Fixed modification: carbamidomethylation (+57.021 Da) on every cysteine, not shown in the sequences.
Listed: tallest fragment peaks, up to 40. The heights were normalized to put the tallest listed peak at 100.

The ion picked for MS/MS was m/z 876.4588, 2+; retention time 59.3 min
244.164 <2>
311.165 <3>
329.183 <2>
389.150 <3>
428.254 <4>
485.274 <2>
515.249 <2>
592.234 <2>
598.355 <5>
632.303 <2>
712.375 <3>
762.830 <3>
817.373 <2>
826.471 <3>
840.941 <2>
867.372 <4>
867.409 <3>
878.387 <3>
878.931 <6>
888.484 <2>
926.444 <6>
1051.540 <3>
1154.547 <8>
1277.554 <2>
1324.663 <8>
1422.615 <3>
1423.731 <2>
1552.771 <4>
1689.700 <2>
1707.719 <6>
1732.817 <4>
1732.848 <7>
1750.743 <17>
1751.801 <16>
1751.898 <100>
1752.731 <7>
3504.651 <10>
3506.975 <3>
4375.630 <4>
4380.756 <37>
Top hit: AKEVGIDIMTYDQLR (secure, 99%)
Elemental formula: C76H126N20O25S
Monoisotopic mass: 1750.8924 Da
Error: +6.1 ppm
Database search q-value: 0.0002
Measured neutral mass: 1750.903 Da
Peaks accounted for: b3 at 329.183; b4 at 428.254; b5 at 485.274; b6 at 598.355; y12 2+ at 712.375; b8 at 826.471; y14 2+ at 840.941; y7 at 926.444; y9 at 1154.547; y11 at 1324.663; y12 at 1423.731; y13 at 1552.771; parent at 1751.898

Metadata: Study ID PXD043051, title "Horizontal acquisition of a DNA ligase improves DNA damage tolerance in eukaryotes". Species sampled: Adineta vaga. Conditions of this sample: material: whole animal soluble protein extract. The peptides result from digestion with trypsin. Spectrometer: timsTOF Pro.